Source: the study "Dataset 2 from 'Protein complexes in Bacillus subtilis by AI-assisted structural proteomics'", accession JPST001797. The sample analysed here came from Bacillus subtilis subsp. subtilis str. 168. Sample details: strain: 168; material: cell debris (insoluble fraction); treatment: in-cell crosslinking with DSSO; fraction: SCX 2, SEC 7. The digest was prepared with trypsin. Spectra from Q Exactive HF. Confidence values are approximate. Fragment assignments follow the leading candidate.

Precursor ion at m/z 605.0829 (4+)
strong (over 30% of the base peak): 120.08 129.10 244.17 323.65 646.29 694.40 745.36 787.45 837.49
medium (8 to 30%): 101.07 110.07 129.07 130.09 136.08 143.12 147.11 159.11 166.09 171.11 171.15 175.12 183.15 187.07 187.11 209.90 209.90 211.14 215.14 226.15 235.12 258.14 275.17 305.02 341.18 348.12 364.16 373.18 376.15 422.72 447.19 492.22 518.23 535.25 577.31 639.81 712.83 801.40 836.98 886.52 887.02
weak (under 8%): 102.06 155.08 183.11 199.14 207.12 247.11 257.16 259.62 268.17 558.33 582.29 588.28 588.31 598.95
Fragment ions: 147.11: y1, 244.17: y2, 694.40: y12^2+, 787.45: y14^2+, 836.98: y15^2+, 558.33: y15^3+, 886.52: y16^2+, 247.11: b2, 376.15: b3, 447.19: b4, 518.23: b5, 646.29: b6, 745.36: b7, 129.10: y1-H2O, 130.09: y1-NH3, 226.15: y2-H2O, 183.11: b2-CH4SO, 582.29: b6-CH4SO, 159.11: internal-VS-CO, 171.15: internal-VV-CO, 183.15: internal-IP-CO, 187.11: internal-VS, 199.14: internal-VV, 207.12: internal-PH-CO, 211.14: internal-IP, 235.12: internal-PH, 348.12: internal-M[Oxidation]EA, 364.16: internal-PHE, 492.22: internal-PHEQ, 101.07: immonium Q, 102.06: immonium E, 110.07: immonium H, 837.49: y15^2+ M+1, 887.02: y16^2+ M+1
Likeliest peptide: VM[Oxidation]EAAQVVSVPHEQLIVDVIPK
Confidence: strong, 90%
Modifications: oxidation on M2
Molecular formula: C108H181N27O33S
Calculated monoisotopic mass: 2416.3036 Da
Bonds covered: 10 of 21
From protein: Cell division protein FtsA (ftsA, P28264)
Residues: 110-131
Species: Bacillus subtilis
Measured neutral mass: 2416.302 Da